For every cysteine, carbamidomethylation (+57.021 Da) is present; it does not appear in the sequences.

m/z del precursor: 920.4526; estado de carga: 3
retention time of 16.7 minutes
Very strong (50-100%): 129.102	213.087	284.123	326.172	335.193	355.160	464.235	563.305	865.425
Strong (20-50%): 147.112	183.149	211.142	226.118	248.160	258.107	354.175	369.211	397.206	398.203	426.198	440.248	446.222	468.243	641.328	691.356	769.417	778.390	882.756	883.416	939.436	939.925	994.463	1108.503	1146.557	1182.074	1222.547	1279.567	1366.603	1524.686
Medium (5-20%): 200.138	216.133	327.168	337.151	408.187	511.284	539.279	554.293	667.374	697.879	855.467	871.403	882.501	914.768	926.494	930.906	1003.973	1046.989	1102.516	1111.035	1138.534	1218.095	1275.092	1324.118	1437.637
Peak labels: y1 at 147.112; y2 at 248.160; y3 at 335.193; y4 at 464.235; y5 at 563.305; y6 at 691.356; y7 at 778.390; y8 at 865.425; y9 at 994.463; y10 at 1108.503; y11 at 1222.547; y12 at 1279.567; y13 at 1366.603; y14 at 1437.637; y15 at 1524.686; y18++ at 939.436; y20++ at 1046.989; y21++ at 1111.035; y22++ at 1146.557; y23++ at 1182.074; y25++ at 1275.092; y26+++ at 882.756; b2 at 211.142; b3 at 326.172; b4 at 397.206; b5 at 468.243; b6 at 539.279; b7 at 667.374; b9 at 882.501; y1-H2O at 129.102; y4-H2O at 446.222; y18-NH3++ at 930.906; y21-NH3++ at 1102.516; a2 at 183.149; a4 at 369.211; a5 at 440.248; a6 at 511.284; precursor-NH3+++ at 914.768; AK internal at 200.138; PD internal at 213.087; KS internal at 216.133; PQ internal at 226.118; DAA internal at 258.107; PDA internal at 284.123; PQQ internal at 354.175; PDAA internal at 355.160; PDAAA internal at 426.198; PDAAAK internal at 554.293
Call: LPDAAAKSKPQQSASGNNESSQVESTK
Confidence in the match: high
Elemental formula: C112H187N35O46
Theoretical neutral mass: 2758.3369 Da
Precursor error: -0.4 ppm
Matched intensity: 85%
Backbone bonds with an ion: 23 of 26
Residues whose order the peaks leave open: S8-K9, P10-Q12

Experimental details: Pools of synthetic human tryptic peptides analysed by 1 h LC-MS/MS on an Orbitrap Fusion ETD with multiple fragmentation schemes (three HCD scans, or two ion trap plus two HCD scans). The sample: run type: standard. Precursor fragmentation: HCD. Source: synthetic peptides.